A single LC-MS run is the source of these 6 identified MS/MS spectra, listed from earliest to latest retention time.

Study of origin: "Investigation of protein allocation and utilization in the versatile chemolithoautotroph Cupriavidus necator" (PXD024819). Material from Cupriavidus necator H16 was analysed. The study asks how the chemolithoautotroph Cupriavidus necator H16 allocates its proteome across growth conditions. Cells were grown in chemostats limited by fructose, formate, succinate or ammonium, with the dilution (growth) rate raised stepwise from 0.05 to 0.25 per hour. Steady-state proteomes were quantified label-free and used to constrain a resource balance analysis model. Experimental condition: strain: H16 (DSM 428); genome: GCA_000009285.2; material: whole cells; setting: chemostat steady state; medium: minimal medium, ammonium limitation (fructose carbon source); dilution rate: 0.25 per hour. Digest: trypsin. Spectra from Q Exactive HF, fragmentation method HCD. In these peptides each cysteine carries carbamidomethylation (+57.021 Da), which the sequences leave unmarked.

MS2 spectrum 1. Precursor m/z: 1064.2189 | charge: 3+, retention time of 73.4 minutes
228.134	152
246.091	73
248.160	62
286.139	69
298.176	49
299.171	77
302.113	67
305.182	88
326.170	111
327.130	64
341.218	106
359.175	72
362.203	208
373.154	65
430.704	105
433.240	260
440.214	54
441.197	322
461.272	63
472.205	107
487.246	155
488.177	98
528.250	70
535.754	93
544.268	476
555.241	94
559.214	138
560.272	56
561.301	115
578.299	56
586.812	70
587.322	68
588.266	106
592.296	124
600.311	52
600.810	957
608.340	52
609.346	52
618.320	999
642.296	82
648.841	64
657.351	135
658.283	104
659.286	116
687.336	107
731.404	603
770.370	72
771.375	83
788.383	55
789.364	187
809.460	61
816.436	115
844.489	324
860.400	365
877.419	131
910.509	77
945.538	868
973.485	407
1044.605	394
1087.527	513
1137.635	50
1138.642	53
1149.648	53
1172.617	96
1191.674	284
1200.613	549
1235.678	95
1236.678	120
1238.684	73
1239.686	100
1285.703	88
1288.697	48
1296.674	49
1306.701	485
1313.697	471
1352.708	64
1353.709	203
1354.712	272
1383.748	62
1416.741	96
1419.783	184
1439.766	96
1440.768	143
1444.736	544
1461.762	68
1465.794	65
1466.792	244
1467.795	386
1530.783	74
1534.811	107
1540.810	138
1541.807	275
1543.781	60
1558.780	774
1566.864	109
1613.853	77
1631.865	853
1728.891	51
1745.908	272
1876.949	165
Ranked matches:
1. NREQNFALNLLMNPDIDFVTLLGQAGTGK picked at isotope +1 (almost certain)
Mods: none | Chemical formula: C140H225N39O44S | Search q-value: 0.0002 | Measured neutral mass: 3189.635 Da (M+1 peak) | Order not fixed by the main ion series: N1-Q4, T27-K29
Fragment assignments: 228.13 -> int. LN | 246.09 -> int. MN | 299.17 -> int. ALN | 305.18 -> y3 | 326.17 -> int. PDI | 327.13 -> int. NPD | 341.22 -> int. LNL | 359.18 -> int. LMN | 362.20 -> y4 | 430.70 -> b7(2+) | 433.24 -> y5 | 440.21 -> int. NPDI | 441.20 -> int. PDID | 461.27 -> int. FVTL | 487.25 -> b8(2+) | 528.25 -> b4 | 535.75 -> b9-17(2+) | 544.27 -> b9(2+) | 561.30 -> y6 | 588.27 -> int. PDIDF | 592.30 -> b10-17(2+) | 600.31 -> y7-18 | 600.81 -> b10(2+) | 618.32 -> y7 | 642.30 -> b5 | 648.84 -> b11-17(2+) | 657.35 -> b11(2+) | 687.34 -> int. PDIDFV | 731.40 -> y8 | 771.38 -> b13-17(2+) | 789.36 -> b6 | 816.44 -> y16(2+) | 844.49 -> y9 | 860.40 -> b7 | 877.42 -> b15-17(2+) | 945.54 -> y10 | 973.49 -> b8 | 1044.61 -> y11 | 1087.53 -> b9 | 1172.62 -> a10 | 1191.67 -> y12 | 1200.61 -> b10 | 1285.70 -> a11 | 1288.70 -> y13-18 | 1296.67 -> b11-17 | 1306.70 -> y13 | 1313.70 -> b11 | 1416.74 -> a12 | 1419.78 -> y14 | 1444.74 -> b12 | 1530.78 -> a13 | 1534.81 -> y15 | 1558.78 -> b13 | 1613.85 -> y16-18 | 1631.87 -> y16 | 1728.89 -> y17-17 | 1745.91 -> y17 | 1876.95 -> y18

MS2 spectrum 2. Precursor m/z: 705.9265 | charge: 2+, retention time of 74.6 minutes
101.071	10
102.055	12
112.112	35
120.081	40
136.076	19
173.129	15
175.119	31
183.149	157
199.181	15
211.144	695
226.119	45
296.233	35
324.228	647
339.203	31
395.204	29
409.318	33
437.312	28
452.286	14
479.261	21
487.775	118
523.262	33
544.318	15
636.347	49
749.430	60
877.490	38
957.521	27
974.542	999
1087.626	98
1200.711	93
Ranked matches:
1. (+26.02)-LALLPQLLQGYR (highly likely)
Mods: an acetaldehyde adduct on the N-terminus | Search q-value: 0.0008 | Measured neutral mass: 1409.838 Da | Order not fixed by the main ion series: L1-A2, G10-Y11
Fragment assignments: 101.07 -> immonium Q | 112.11 -> a1 | 136.08 -> immonium Y | 175.12 -> y1 | 183.15 -> a2 | 211.14 -> b2 | 226.12 -> int. PQ | 296.23 -> a3 | 324.23 -> b3 | 339.20 -> int. LPQ | 395.20 -> y3 | 409.32 -> a4 | 437.31 -> b4 | 452.29 -> int. LLPQ | 479.26 -> y8-17(2+) | 487.78 -> y8(2+) | 523.26 -> y4 | 544.32 -> y9(2+) | 636.35 -> y5 | 749.43 -> y6 | 877.49 -> y7 | 957.52 -> y8-17 | 974.54 -> y8 | 1087.63 -> y9 | 1200.71 -> y10

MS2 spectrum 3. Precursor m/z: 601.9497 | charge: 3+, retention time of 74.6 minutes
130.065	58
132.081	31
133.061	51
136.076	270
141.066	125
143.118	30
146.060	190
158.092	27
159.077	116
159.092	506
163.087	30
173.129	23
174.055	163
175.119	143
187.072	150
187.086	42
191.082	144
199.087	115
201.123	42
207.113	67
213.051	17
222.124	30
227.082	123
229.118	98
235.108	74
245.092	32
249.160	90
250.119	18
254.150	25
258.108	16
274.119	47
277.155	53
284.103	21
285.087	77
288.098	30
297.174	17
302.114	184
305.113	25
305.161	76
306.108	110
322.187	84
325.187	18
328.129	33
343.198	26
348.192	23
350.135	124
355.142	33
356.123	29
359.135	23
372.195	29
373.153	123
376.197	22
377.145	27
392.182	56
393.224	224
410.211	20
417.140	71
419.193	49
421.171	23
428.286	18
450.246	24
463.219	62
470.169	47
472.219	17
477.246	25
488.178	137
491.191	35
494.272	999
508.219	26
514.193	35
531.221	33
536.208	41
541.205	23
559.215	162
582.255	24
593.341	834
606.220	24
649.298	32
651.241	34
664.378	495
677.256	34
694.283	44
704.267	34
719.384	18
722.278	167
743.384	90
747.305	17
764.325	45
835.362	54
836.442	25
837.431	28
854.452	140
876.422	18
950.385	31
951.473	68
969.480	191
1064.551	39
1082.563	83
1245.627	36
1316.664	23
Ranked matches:
1. ADWDAYLDW(+3.99)AVTAFR (highly likely)
Mods: oxidation to kynurenine on W9 | Chemical formula: C84H114N20O25 | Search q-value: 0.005 | Measured neutral mass: 1802.827 Da | Order not fixed by the main ion series: A1-D2
Fragment assignments: 136.08 -> immonium Y | 158.09 -> y1-17 | 159.08 -> a2 | 159.09 -> immonium W | 173.13 -> int. VT-28 | 175.12 -> y1 | 187.07 -> b2 | 201.12 -> int. VT | 207.11 -> int. AY-28 | 229.12 -> int. LD | 235.11 -> int. AY | 249.16 -> int. YL-28 | 274.12 -> int. DW-28 | 277.16 -> int. YL | 297.17 -> y5(2+) | 302.11 -> int. DW | 305.16 -> y2-17 | 306.11 -> int. DW(+3.99) | 322.19 -> y2 | 343.20 -> int. AVTA | 348.19 -> int. AYL | 350.14 -> int. DAY | 355.14 -> b3-18 | 373.15 -> b3 | 376.20 -> y3-17 | 377.15 -> int. DW(+3.99)A | 392.18 -> int. YLD | 393.22 -> y3 | 417.14 -> int. DWD | 419.19 -> int. LDW(+3.99) | 463.22 -> int. DAYL | 470.17 -> b4-18 | 477.25 -> y4-17 | 488.18 -> b4 | 494.27 -> y4 | 531.22 -> a5 | 541.21 -> b5-18 | 559.22 -> b5 | 582.26 -> int. YLDW(+3.99) | 593.34 -> y5 | 664.38 -> y6 | 694.28 -> a6 | 704.27 -> b6-18 | 722.28 -> b6 | 835.36 -> b7 | 836.44 -> y7-18 | 837.43 -> y7-17 | 854.45 -> y7 | 950.39 -> b8 | 951.47 -> y8-18 | 969.48 -> y8 | 1064.55 -> y9-18 | 1082.56 -> y9 | 1245.63 -> y10 | 1316.66 -> y11

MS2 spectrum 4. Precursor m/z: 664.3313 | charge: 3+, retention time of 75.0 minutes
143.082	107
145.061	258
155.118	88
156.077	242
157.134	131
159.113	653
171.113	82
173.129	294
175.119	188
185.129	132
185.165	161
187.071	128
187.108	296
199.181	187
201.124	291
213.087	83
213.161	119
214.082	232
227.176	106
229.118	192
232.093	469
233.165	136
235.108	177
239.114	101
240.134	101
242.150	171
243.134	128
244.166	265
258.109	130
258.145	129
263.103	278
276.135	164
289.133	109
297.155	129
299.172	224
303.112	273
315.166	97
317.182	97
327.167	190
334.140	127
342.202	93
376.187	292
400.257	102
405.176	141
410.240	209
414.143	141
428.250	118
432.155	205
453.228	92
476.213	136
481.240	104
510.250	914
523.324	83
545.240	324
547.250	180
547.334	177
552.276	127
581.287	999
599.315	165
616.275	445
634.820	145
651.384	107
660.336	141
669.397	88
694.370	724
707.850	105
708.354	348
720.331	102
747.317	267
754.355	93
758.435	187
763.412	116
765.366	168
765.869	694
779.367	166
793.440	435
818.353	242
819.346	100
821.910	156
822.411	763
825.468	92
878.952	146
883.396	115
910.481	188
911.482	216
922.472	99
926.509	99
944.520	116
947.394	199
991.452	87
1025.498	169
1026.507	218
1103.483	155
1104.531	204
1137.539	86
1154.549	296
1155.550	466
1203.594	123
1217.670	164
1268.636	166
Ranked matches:
1. SVAGLLGAFAGVEAMALEM(+15.99)H picked at isotope +1 (almost certain)
Mods: oxidation on M19 | Chemical formula: C87H140N22O27S2 | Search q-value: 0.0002 | Measured neutral mass: 1989.972 Da (M+1 peak) | Order not fixed by the main ion series: S1-V2, L6-A8, F9-A10
Fragment assignments: 156.08 -> y1 | 159.11 -> a2 | 187.11 -> b2 | 239.11 -> y2-64 | 240.13 -> b3-18 | 242.15 -> int. AGL | 258.15 -> b3 | 276.14 -> int. GAF | 297.16 -> b4-18 | 303.11 -> y2 | 315.17 -> b4 | 400.26 -> a5 | 410.24 -> b5-18 | 414.14 -> y3-18 | 428.25 -> b5 | 432.16 -> y3 | 481.24 -> y4-64 | 523.32 -> b6-18 | 545.24 -> y4 | 552.28 -> y5-64 | 616.28 -> y5 | 651.38 -> b8-18 | 669.40 -> b8 | 747.32 -> y6 | 754.36 -> y7-64 | 818.35 -> y7 | 883.40 -> y8-64 | 926.51 -> b11-18 | 944.52 -> b11 | 947.39 -> y8 | 1103.48 -> y10

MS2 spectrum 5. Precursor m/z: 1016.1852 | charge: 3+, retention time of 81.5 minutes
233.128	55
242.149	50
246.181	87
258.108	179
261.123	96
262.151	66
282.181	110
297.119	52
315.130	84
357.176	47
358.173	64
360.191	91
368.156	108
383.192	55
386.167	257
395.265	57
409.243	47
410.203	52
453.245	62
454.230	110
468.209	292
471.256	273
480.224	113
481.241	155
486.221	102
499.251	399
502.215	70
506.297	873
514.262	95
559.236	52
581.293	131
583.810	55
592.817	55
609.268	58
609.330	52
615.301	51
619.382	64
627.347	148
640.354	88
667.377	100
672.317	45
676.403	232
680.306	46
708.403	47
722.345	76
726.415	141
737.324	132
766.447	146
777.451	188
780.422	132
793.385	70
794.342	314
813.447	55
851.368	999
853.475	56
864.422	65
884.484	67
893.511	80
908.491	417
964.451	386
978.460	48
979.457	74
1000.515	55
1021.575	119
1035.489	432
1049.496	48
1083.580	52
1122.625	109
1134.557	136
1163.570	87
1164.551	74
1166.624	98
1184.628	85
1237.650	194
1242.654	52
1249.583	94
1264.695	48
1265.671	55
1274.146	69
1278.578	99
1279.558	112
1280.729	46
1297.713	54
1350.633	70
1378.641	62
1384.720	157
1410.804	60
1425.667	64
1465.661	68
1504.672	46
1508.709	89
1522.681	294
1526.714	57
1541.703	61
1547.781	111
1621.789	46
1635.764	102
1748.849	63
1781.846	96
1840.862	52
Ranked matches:
1. GAGEAIPALLSGQVSM(+15.99)YFDTIMTGLPYVK picked at isotope +1 (almost certain)
Mods: oxidation on M16 | Chemical formula: C138H217N31O42S2 | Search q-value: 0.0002 | Measured neutral mass: 3045.534 Da (M+1 peak) | Order not fixed by the main ion series: G1-E4, P7-L9, S11-V14, S15-M16, V28-K29
Fragment assignments: 246.18 -> y2 | 258.11 -> int. AGE | 282.18 -> int. AIP | 297.12 -> b4-18 | 315.13 -> b4 | 358.17 -> a5 | 360.19 -> int. PYV | 368.16 -> b5-18 | 386.17 -> b5 | 395.27 -> int. IPAL | 409.24 -> y3 | 471.26 -> a6 | 481.24 -> b6-18 | 499.25 -> b6 | 506.30 -> y4 | 619.38 -> y5 | 676.40 -> y6 | 777.45 -> y7 | 780.42 -> b9 | 893.51 -> b10 | 908.49 -> y8 | 1021.58 -> y9 | 1122.63 -> y10 | 1237.65 -> y11 | 1264.70 -> b14 | 1274.15 -> y23(2+) | 1384.72 -> y12 | 1547.78 -> y13 | 1781.85 -> y15

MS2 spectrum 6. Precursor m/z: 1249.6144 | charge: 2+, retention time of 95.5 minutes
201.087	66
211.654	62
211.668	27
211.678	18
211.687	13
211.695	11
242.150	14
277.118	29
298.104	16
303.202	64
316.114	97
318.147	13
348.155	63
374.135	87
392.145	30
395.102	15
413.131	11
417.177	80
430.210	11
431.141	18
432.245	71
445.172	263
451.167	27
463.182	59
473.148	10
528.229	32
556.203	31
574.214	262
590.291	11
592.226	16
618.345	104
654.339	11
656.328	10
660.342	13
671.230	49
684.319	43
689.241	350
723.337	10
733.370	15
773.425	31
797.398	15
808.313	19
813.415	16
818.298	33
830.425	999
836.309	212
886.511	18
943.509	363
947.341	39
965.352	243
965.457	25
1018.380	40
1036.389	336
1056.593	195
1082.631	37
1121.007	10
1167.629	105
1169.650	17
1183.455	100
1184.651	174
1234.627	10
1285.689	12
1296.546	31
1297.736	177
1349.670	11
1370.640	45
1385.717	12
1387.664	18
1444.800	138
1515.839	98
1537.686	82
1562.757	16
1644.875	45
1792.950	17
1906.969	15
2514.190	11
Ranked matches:
1. Q(+0.98)FDAEDFEAFLQLLPDSVEGVK (highly likely)
Mods: deamidation on Q1 | Chemical formula: C114H168N24O39 | Measured neutral mass: 2497.214 Da | Order not fixed by the main ion series: Q1-F2, D6-F7, S17-V18, G20-K22
Fragment assignments: 201.09 -> int. AE | 242.15 -> int. LQ | 277.12 -> b2 | 298.10 -> int. DAE-18 | 303.20 -> y3 | 316.11 -> int. DAE | 348.16 -> int. FEA | 374.14 -> b3-18 | 392.15 -> b3 | 431.14 -> int. DAED | 432.25 -> y4 | 445.17 -> b4-18 | 463.18 -> b4 | 528.23 -> int. PDSVE | 574.21 -> b5-18 | 592.23 -> b5 | 618.35 -> y6 | 689.24 -> b6-18 | 733.37 -> y7 | 830.43 -> y8 | 836.31 -> b7-18 | 943.51 -> y9 | 965.35 -> b8-18 | 1036.39 -> b9-18 | 1056.59 -> y10 | 1167.63 -> y11-17 | 1183.46 -> b10-18 | 1184.65 -> y11 | 1296.55 -> b11-18 | 1297.74 -> y12 | 1444.80 -> y13 | 1515.84 -> y14 | 1537.69 -> b13-18 | 1644.88 -> y15 | 1906.97 -> y17